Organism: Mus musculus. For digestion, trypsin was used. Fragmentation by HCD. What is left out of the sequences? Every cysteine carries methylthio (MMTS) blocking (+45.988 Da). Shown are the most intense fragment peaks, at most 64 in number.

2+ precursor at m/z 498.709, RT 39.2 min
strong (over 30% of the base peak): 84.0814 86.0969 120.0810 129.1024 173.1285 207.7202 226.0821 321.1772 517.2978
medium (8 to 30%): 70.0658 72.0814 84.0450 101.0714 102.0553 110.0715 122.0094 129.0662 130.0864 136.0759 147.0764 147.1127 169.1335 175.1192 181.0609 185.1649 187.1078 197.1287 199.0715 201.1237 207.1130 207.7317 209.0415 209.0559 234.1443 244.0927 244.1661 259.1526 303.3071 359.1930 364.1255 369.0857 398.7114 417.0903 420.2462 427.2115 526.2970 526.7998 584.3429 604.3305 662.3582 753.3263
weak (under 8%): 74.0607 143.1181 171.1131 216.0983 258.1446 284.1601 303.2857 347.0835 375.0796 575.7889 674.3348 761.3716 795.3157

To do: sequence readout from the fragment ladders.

The precursor has m/z 498.709 and charge 2+, which gives a neutral mass of 995.403 Da.

y series (read from the C-terminus; start 19.018, water plus a proton):
y1 147.1127: +128.0949 = K
y2 234.1443: +87.0316 = S
y3 321.1772: +87.0329 = S
y4 420.2462: +99.0690 = V
y5 517.2978: +97.0516 = P
y6 604.3305: +87.0327 = S
y7 753.3263: +148.9958 = C(+45.99)
MH+ exceeds the last y ion by 243.08, corresponding to perhaps D + Q, or E + N, or G + W (order unknown)

The steps fix {243.08}CSPVSSK, where a mass stands for residues that they leave open.

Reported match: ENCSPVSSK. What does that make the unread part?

243.08 = EN (calculated 243.086)
Peptide mass: 995.405 Da (calculated).

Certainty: 0.99
Marked peaks: 70.0658 -> imm. P; 72.0814 -> imm. V; 84.0450 -> imm. E-H2O; 84.0814 -> imm. K-NH3; 102.0553 -> a1+; 129.1024 -> y1-H2O+; 130.0864 -> y1-NH3+; 147.1127 -> y1+; 216.0983 -> a2+; 226.0821 -> b2-H2O+; 234.1443 -> y2+; 244.0927 -> b2+; 259.1526 -> y5++; 284.1601 -> SPV internal; 321.1772 -> y3+; 375.0796 -> b3-H2O+; 420.2462 -> y4+; 517.2978 -> y5+; 604.3305 -> y6+; 753.3263 -> y7+